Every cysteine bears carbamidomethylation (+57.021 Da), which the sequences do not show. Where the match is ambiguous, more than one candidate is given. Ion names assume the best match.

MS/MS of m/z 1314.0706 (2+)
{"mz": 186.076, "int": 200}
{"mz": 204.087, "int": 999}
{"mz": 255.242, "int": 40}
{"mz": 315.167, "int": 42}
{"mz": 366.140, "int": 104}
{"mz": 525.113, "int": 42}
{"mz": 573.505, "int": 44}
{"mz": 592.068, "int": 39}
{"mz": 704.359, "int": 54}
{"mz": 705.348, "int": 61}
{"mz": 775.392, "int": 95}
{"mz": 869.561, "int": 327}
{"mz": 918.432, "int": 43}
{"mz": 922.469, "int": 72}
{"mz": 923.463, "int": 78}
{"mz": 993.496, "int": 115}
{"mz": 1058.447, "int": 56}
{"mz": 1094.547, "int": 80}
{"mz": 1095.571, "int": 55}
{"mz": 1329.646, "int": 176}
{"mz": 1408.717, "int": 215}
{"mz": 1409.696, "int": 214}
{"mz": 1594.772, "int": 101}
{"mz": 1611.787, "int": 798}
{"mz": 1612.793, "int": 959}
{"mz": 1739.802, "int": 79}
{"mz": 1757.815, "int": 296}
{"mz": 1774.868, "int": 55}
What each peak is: ox HexNAc-H2O = 186.08 | ox HexNAc = 204.09 | b_3 = 315.17 | ox HexHexNAc = 366.14 | y_6 = 704.36 | b_7 = 705.35 | y_7 = 775.39 | y_8 = 922.47 | y_9 = 993.50 | y_10 = 1094.55 | Y0 = 1408.72 | Y1 = 1611.79 | Y1 isotope = 1612.79
Hits:
1. SN[Glycan:HexNAc2Hex5]LTAFAQDSNIK picked at isotope +2 - 90%
Theoretical neutral mass: 2624.1223 Da
Share of listed intensity explained: 70%
Backbone bonds with an ion: 5 of 12
Order taken from the database: S1-L3, Q8-K13

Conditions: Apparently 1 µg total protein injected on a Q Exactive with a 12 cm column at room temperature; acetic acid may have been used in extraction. The digesting enzyme was trypsin. Spectra were acquired by HCD fragmentation.